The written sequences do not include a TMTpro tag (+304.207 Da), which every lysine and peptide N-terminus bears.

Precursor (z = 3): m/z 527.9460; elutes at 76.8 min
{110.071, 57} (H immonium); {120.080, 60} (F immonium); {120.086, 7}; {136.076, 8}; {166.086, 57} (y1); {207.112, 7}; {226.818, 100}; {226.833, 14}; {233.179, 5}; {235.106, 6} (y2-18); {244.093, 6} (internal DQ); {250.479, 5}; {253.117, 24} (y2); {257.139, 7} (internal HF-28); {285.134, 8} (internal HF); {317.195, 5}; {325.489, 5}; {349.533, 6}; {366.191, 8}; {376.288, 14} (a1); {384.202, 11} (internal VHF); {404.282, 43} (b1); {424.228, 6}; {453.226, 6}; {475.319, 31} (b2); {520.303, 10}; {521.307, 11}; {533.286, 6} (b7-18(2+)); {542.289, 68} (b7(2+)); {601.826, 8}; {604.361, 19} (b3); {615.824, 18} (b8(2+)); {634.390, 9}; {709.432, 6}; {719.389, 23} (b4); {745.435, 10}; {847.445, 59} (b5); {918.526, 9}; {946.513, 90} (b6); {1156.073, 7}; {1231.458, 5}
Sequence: VAEDQVHFVSF (prob. 99%)
PTMs: only the fixed ones | Monoisotopic mass: 1580.8159 Da | Mass error: +0.1 ppm | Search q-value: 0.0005 | Species: Bdellovibrio bacteriovorus | Order taken from the database: none

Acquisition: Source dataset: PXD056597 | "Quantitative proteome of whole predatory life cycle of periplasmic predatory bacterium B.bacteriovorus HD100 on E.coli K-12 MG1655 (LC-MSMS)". Sample origin: Bdellovibrio bacteriovorus HD100. Conditions of this sample: strain: HD100 and K-12 MG1655; material: cell pellet; genotype: wild type; medium: Ca/HEPES buffer. Enzymatic digestion was performed using trypsin. Source instrument: Orbitrap Fusion Lumos.